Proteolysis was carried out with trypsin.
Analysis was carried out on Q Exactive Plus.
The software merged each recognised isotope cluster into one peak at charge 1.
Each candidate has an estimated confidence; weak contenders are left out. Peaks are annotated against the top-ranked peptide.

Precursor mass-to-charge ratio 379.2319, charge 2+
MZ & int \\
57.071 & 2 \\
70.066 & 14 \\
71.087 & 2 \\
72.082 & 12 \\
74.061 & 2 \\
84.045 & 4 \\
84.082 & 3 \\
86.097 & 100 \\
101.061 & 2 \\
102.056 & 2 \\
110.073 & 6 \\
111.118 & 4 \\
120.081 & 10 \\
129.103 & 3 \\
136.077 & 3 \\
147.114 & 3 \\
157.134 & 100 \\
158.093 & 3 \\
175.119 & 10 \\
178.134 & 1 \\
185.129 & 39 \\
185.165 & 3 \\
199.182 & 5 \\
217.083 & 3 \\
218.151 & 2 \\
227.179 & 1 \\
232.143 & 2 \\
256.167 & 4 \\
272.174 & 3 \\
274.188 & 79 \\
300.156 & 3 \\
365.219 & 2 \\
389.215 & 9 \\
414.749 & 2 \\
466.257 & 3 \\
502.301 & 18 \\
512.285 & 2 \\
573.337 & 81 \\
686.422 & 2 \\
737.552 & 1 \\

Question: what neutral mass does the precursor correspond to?
Result 756.449 Da; calc: (m/z − 1.00728) × 2.

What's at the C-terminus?
R (arginine).

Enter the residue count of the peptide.
The peptide has 7 residues.

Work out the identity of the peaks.
72.082,imm V
86.097,imm L/I
157.134,a2
158.093,y1-NH3
175.119,y1
185.129,b2
256.167,b3
274.188,y2
300.156,int(ALD)
389.215,y3
502.301,y4
573.337,y5
686.422,y6

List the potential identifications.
{"ALALDVR": "99%"}

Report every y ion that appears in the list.
y1, y2, y3, y4, y5 and y6.